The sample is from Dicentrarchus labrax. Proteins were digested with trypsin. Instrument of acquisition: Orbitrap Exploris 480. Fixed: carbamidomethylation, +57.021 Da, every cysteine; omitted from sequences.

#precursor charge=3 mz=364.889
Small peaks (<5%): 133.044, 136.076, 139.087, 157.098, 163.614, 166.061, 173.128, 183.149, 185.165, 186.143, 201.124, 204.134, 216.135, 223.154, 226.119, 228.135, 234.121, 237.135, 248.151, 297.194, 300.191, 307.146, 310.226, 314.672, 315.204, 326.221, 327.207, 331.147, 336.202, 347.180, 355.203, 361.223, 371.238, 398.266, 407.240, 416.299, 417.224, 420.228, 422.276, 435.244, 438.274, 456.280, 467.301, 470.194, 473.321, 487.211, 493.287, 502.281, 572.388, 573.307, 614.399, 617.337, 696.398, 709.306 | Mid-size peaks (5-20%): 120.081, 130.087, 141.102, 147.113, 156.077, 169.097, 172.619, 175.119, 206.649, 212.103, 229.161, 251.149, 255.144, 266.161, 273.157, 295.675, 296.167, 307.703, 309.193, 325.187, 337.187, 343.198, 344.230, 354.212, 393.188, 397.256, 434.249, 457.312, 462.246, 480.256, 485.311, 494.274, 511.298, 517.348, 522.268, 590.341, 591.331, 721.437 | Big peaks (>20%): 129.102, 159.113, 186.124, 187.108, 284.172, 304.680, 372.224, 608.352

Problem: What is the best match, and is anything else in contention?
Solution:
1) GKSVIPNIHK (prob. 99%)

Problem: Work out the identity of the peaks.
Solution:
m/z 129.102: y1-H2O
m/z 130.087: y1-NH3
m/z 147.113: y1
m/z 159.113: internal SV-CO
m/z 169.097: b2-NH3
m/z 186.124: b2
m/z 187.108: internal SV
m/z 212.103: internal PN
m/z 216.135: internal KS
m/z 223.154: internal IH-CO
m/z 228.135: internal NI
m/z 251.149: internal IH
m/z 255.144: b3-H2O
m/z 266.161: y2-H2O
m/z 273.157: b3
m/z 284.172: y2
m/z 296.167: y5-NH3++
m/z 297.194: internal KSV-H2O
m/z 300.191: internal SVI
m/z 304.680: y5++
m/z 315.204: internal KSV
m/z 325.187: internal IPN
m/z 344.230: a4
m/z 354.212: b4-H2O
m/z 361.223: y6++
m/z 372.224: b4
m/z 397.256: y3
m/z 438.274: internal IPNI
m/z 457.312: a5
m/z 462.246: internal PNIH
m/z 467.301: b5-H2O
m/z 485.311: b5
m/z 493.287: y4-H2O
m/z 494.274: y4-NH3
m/z 511.298: y4
m/z 591.331: y5-NH3
m/z 608.352: y5
m/z 696.398: b7
m/z 721.437: y6

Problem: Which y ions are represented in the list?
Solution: y1, y2, y3, y4, y5 and y6.

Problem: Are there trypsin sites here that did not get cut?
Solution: 1 in total, after K2.